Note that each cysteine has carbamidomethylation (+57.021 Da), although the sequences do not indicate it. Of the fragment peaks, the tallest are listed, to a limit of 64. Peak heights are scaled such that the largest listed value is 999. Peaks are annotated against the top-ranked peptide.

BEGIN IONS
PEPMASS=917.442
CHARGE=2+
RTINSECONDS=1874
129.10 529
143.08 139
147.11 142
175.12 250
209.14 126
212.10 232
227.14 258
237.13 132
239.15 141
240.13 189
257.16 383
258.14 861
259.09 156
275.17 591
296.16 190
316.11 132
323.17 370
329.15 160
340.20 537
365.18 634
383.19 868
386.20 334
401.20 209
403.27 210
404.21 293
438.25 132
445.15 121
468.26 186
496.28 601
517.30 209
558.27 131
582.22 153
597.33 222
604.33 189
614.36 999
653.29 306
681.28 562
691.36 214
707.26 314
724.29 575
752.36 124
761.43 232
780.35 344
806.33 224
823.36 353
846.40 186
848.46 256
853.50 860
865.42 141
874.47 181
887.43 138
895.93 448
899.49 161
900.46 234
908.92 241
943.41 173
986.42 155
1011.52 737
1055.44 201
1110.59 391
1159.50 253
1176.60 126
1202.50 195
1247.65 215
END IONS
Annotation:
* 129.10 = y1-18
* 143.08 = b1
* 147.11 = y1
* 257.16 = y2-18
* 258.14 = y2-17
* 275.17 = y2
* 316.11 = GEE internal
* 329.15 = b3
* 340.20 = PNK internal
* 403.27 = y3
* 445.15 = GEEE internal
* 468.26 = PNKQ internal
* 597.33 = y5-17
* 614.36 = y5
* 724.29 = b6
* 761.43 = y6
* 823.36 = b7
* 846.40 = y14(2+)
* 848.46 = y7
* 908.92 = p-17(2+)
* 986.42 = b8
* 1011.52 = y8
* 1055.44 = b9-18
* 1110.59 = y9
* 1202.50 = b10-18
* 1247.65 = y10
Peptide call: [Carbamyl]-VGEEEHVYSFPNKQK (confident)
Molecular formula: C81H120N22O27; Theoretical neutral mass: 1832.8693 Da; Share of listed intensity explained: 46%; Cleavages seen: 11 of 14; Residues whose order the peaks leave open: G2-E3, P11-N12

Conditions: Species of origin: Homo sapiens. Sample details: clinical group: histologically normal; time: adult; material: natural killer cells; extract: basic reversed-phase peptide fractionation; method: basic reversed-phase fractionation, LTQ Orbitrap Elite; fraction: 22. The proteins underwent trypsin digestion. Fragmentation: HCD.